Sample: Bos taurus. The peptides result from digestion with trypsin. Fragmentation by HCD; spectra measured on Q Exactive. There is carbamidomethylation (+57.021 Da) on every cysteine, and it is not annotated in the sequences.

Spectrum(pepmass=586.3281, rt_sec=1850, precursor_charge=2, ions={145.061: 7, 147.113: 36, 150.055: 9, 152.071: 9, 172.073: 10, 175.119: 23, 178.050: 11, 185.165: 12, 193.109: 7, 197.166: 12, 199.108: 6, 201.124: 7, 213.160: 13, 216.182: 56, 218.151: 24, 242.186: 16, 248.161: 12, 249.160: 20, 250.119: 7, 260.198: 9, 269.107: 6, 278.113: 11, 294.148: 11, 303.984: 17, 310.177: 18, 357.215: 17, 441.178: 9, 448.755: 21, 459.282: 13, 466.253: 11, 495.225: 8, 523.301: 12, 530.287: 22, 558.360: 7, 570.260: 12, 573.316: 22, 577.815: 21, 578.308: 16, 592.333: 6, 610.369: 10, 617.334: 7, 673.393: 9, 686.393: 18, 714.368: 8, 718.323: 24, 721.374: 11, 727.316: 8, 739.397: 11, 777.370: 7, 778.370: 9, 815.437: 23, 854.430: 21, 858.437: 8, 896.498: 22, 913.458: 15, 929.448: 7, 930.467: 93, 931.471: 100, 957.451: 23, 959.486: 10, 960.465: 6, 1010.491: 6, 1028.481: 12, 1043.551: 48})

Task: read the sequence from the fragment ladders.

The uncharged mass of the precursor at m/z 586.3281 (2+) is 1170.642 Da.

y ions in order from the C-terminus, measured from water plus a proton (19.018):
y1 175.119: +156.101 = R
y(n) 573.316: +398.197 = an unread stretch
y(n) 686.393: +113.077 = L/I
y(n) 815.437: +129.044 = E
y(n) 930.467: +115.030 = D
y(n) 1043.551: +113.084 = L/I
Going from the last y ion to the whole peptide (MH+): 128.10 = K

We read the b series from the N-terminus, starting from a proton (1.007):
b2 242.186: +241.179 = a gap that may be K + L/I (this step gives no order)
b3 357.215: +115.029 = D

These singly charged ions give only part of the sequence: KLDEL[398.197]R. Any L could be I.

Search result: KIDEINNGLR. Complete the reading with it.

Gap 398.197 -> NNGL (398.191)
Peptide mass: 1170.636 Da (calculated).

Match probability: 99%
Ions assigned: 931.471: y8 13C, 930.467: y8, 1043.551: y9, 815.437: y7, 175.119: y1, 573.316: y5, 577.815: precursor-NH3^2+, 686.393: y6, 357.215: b3, 242.186: b2